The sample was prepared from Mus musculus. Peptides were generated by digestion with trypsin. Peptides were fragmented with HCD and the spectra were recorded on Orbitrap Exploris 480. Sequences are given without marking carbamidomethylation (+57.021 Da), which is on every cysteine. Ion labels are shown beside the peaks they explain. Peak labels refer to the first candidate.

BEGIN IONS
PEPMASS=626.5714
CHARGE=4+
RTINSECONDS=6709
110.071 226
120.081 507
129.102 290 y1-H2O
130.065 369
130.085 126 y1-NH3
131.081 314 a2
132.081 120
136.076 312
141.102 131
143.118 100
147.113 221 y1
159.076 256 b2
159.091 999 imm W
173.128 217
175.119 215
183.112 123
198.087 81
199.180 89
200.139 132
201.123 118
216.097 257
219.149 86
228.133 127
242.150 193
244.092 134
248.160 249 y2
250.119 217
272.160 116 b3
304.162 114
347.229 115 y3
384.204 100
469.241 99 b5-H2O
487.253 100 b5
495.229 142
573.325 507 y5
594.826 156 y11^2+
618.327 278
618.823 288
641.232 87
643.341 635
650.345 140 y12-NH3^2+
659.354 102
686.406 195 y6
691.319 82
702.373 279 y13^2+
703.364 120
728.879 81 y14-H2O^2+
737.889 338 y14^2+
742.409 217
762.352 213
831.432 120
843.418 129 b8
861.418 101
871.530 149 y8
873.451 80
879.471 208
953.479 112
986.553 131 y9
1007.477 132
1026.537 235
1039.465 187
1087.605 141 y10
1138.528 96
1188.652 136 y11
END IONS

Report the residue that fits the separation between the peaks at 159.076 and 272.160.
The gap comes to 113.084. The residue that fits is leucine or isoleucine (L/I), residue mass 113.084.

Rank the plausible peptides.
SALQSINEWASQTTDGKLPEVTK
Estimated probability: 99%

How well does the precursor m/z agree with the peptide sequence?
The error is -1.5 ppm relative to the theoretical m/z of 626.5723.

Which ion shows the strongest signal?
m/z 159.091 is labelled imm W, which refers to the immonium ion of tryptophan.

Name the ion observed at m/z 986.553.
m/z 986.553, ion y9, the last 9 residues (DGKLPEVTK), charge 1+.